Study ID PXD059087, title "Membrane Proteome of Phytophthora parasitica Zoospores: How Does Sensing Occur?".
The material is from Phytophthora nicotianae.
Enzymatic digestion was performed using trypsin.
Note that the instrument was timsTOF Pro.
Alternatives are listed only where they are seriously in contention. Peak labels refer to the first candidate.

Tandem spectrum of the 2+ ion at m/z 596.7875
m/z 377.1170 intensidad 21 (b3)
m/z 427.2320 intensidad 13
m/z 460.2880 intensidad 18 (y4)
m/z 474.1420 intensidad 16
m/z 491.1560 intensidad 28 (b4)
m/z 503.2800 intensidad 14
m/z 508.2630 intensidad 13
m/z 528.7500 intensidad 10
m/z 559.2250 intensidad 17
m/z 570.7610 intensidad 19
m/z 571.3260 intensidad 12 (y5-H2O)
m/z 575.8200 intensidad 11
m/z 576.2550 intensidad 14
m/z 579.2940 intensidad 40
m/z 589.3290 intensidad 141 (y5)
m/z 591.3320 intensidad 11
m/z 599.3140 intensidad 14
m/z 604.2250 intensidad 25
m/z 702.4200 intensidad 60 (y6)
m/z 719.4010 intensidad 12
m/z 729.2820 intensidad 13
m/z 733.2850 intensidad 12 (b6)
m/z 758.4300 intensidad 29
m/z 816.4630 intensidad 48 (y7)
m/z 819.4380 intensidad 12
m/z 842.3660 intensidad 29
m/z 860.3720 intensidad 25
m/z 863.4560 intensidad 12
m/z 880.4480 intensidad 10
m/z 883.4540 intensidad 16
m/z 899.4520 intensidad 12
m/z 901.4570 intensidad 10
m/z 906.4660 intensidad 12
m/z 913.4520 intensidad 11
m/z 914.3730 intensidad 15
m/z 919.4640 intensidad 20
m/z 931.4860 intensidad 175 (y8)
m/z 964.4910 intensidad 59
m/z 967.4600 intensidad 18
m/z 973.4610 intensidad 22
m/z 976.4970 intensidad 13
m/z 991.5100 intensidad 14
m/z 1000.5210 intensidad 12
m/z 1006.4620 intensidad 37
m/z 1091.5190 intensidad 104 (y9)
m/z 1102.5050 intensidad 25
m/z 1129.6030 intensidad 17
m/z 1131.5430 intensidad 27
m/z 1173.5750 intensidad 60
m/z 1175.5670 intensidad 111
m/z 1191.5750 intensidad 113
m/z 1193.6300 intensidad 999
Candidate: TC[Carbamidomethyl]DNIETALR (prob. 99%)
Chemical formula: C47H81N15O19S
Mass error: +4.2 ppm
Share of listed intensity explained: 24%
Cleavages seen: 6 of 9
Measured neutral mass: 1191.560 Da
Termini: one end was not made by the enzyme
Order not shown by the fragments: T7-R10